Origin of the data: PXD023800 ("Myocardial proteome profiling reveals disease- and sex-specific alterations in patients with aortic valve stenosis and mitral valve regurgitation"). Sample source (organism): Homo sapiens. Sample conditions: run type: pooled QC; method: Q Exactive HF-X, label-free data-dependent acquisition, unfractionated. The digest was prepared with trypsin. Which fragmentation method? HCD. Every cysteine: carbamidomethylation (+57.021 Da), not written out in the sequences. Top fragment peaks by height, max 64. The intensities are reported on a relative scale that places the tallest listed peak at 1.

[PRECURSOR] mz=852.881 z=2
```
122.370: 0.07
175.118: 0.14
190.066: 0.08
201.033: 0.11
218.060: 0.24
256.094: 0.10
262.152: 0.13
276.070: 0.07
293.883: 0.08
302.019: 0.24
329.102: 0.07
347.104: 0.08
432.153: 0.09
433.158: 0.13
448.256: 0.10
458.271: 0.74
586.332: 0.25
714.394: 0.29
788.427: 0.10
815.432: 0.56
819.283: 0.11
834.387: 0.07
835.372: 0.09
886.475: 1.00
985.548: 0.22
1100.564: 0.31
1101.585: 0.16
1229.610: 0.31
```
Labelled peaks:
* 175.118 = y1
* 262.152 = y2
* 458.271 = y4
* 586.332 = y5
* 714.394 = y6
* 815.432 = y7
* 886.475 = y8
* 985.548 = y9
* 1100.564 = y10
* 1229.610 = y11
* 218.060 = b2
* 347.104 = b3
* 819.283 = b7
* 190.066 = a2
Sequence: GCEEEDVATQQPVSR 0.99
Mods: only the fixed ones
Molecular formula: C67H109N21O29S
Theoretical neutral mass: 1703.7421 Da
Explained intensity: 75%
Backbone bonds with an ion: 12 of 14
Protein's organism: Homo sapiens
Observed mass: 1703.747 Da